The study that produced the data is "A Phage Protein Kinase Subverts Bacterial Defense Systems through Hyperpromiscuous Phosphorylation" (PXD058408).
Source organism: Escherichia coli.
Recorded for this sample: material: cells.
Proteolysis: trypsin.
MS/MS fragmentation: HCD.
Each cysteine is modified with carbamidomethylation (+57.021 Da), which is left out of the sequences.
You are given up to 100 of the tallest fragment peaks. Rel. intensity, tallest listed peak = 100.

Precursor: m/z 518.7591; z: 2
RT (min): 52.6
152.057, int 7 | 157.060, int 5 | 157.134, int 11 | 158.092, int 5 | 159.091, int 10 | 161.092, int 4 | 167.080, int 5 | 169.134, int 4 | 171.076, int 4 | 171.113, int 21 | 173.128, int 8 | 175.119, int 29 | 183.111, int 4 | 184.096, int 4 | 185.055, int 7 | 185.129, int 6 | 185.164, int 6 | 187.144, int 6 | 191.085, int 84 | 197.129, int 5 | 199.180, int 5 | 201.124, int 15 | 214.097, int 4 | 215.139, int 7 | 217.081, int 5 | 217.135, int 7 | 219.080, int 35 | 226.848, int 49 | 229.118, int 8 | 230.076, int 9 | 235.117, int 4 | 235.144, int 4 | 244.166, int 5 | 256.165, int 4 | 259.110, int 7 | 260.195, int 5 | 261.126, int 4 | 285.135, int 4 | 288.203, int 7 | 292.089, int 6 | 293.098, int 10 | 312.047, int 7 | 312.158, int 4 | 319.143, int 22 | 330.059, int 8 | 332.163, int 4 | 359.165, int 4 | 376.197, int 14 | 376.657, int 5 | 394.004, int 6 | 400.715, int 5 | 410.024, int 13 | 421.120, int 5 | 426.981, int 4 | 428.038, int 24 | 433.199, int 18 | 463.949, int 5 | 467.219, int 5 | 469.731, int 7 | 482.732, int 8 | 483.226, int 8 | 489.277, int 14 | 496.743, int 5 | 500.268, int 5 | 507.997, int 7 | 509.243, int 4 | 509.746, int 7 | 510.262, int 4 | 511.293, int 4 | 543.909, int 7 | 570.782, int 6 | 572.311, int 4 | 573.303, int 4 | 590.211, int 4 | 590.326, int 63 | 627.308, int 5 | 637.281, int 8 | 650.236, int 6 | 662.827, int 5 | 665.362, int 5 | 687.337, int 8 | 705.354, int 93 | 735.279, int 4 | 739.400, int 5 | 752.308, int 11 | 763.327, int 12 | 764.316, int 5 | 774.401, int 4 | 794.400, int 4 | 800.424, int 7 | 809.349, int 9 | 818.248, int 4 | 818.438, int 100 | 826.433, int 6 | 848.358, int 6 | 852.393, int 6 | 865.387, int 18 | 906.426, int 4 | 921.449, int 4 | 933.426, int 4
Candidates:
1. SMLDTINSR [0.99]
Modifications: none; Species: Escherichia coli; Neutral mass: 1035.504 Da; Termini: one end was not made by the enzyme; Order not fixed by the main ion series: S1-M2, N7-S8
Ions assigned: 818.44 [y7], 705.35 [y6], 191.09 [a2], 590.33 [y5], 219.08 [b2], 175.12 [y1], 201.12 [int(LD-28)], 489.28 [y4], 376.20 [y3], 687.34 [y6-18], 229.12 [int(LD)], 215.14 [int(TI)], 800.42 [y7-18], 187.14 [int(TI-28)], 197.13 [int(TI-18)], 158.09 [y1-17], 217.08 [int(DT)], 400.72 [y7-18^2], 572.31 [y5-18], 359.17 [y3-17], 573.30 [y5-17], 332.16 [b3]